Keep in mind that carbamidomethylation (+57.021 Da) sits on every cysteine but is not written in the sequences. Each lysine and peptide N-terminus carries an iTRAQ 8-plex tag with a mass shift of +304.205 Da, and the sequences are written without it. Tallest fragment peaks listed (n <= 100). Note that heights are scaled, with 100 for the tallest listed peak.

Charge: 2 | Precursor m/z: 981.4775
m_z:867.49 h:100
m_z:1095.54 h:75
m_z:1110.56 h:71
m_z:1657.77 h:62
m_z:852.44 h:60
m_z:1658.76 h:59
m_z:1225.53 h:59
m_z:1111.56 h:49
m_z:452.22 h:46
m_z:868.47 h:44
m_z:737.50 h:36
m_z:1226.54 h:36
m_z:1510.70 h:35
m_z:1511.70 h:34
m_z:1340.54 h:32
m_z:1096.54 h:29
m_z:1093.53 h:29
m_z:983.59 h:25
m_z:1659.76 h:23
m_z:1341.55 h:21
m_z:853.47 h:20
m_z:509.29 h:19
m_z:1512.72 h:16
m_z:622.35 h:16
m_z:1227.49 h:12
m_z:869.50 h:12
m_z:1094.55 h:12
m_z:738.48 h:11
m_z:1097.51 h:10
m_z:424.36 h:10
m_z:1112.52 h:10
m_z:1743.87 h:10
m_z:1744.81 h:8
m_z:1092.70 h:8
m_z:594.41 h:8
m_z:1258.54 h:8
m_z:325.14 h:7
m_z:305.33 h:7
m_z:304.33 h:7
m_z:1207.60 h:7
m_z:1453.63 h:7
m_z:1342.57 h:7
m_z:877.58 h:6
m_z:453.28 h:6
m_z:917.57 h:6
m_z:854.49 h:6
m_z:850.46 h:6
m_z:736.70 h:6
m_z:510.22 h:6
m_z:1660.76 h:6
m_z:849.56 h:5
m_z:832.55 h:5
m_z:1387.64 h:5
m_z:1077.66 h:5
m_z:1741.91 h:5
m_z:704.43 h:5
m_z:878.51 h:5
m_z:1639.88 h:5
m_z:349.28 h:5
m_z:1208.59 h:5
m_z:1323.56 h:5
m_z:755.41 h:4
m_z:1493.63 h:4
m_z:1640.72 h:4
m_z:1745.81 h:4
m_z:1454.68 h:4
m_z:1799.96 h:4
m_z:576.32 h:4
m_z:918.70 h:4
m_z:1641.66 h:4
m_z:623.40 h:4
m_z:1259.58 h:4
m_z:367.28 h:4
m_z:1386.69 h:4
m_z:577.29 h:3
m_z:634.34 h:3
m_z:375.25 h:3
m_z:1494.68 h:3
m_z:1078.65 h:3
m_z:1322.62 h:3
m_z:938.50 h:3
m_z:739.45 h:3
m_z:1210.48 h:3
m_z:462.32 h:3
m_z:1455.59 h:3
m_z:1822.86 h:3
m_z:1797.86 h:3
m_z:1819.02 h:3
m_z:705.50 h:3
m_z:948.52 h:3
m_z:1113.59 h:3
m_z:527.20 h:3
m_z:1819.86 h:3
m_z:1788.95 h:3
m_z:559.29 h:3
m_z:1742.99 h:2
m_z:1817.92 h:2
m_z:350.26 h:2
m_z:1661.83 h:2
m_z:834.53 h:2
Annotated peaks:
- y3+, 375.25
- y4+, 462.32
- y5+, 576.32
- y6+, 704.43
- y7+, 867.49
- y9+, 1110.56
- y10+, 1225.53
- y11+, 1340.54
- y12+, 1453.63
- y13+, 1510.70
- b1+, 452.22
- b2+, 509.29
- b3+, 622.35
- b4+, 737.50
- b5+, 852.44
- b7+, 1095.54
- b8+, 1258.54
- b9+, 1386.69
- y5-NH3+, 559.29
- y7-NH3+, 850.46
- y9-NH3+, 1093.53
- y10-H2O+, 1207.60
- y11-H2O+, 1322.62
- y11-NH3+, 1323.56
- y13-NH3+, 1493.63
- b5-H2O+, 834.53
- b7-H2O+, 1077.66
- a1+, 424.36
- a3+, 594.41
- b1+ iso1, 453.28
- b2+ iso1, 510.22
- b3+ iso1, 623.40
- y6+ iso1, 705.50
- b4+ iso1, 738.48
- b5+ iso1, 853.47
- y7+ iso1, 868.47
- b7-H2O+ iso1, 1078.65
- y9-NH3+ iso1, 1094.55
- b7+ iso1, 1096.54
- y9+ iso1, 1111.56
- y10+ iso1, 1226.54
- b8+ iso1, 1259.58
- y11+ iso1, 1341.55
- y12+ iso1, 1454.68
- y13-NH3+ iso1, 1494.68
- y13+ iso1, 1511.70
Possible identities:
1. FGIDDQDYQNSVTR (confidence 0.99)
Molecular formula: C77[13C]7H128N23[15N]O30 | Bonds covered: 10 of 13 | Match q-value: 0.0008 | Protein match: Phosphatidylinositol 5-phosphate 4-kinase type-2 beta (Pip4k2b, O88377) | Position in protein: 110-123 | Precursor neutral mass: 1960.940 Da | Residues the ladder does not order: Q6-D7, V12-R14

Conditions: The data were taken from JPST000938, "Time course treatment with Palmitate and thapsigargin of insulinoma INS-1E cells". The specimen is from Rattus rattus. The proteins were cleaved with trypsin. Acquisition: CID on LTQ Orbitrap Velos. Fragment m/z values are accurate only to about 0.5.